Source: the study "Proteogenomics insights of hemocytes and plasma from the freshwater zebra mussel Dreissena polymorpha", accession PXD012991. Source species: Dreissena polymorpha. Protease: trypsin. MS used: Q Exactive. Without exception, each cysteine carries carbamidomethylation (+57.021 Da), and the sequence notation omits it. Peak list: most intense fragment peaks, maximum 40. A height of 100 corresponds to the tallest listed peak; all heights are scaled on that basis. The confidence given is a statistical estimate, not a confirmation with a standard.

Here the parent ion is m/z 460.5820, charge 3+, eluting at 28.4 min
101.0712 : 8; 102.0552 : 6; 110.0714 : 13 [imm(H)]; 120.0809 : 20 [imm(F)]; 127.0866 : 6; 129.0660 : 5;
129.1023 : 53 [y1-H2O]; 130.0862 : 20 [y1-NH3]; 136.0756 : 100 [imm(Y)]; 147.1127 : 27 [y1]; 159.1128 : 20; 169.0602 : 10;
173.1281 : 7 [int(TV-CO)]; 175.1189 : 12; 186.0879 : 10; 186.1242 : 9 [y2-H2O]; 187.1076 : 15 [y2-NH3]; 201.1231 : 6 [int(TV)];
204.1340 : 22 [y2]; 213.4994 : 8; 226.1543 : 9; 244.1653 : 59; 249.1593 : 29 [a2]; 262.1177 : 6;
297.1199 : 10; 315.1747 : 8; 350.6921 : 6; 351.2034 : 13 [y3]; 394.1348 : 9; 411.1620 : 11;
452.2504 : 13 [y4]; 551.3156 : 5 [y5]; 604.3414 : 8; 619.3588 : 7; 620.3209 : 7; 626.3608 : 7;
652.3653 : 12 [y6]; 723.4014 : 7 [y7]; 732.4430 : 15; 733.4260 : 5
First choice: YLKDHATVTFGK
Confidence: 0.99
Mods: none; Elemental formula: C64H98N16O18; Calculated mass: 1378.7245 Da; Precursor mass error: -0.2 ppm; Share of listed intensity explained: 59%; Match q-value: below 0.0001; Organism: Dreissena polymorpha; Measured neutral mass: 1378.724 Da; Stretches of unproven order: Y1-H5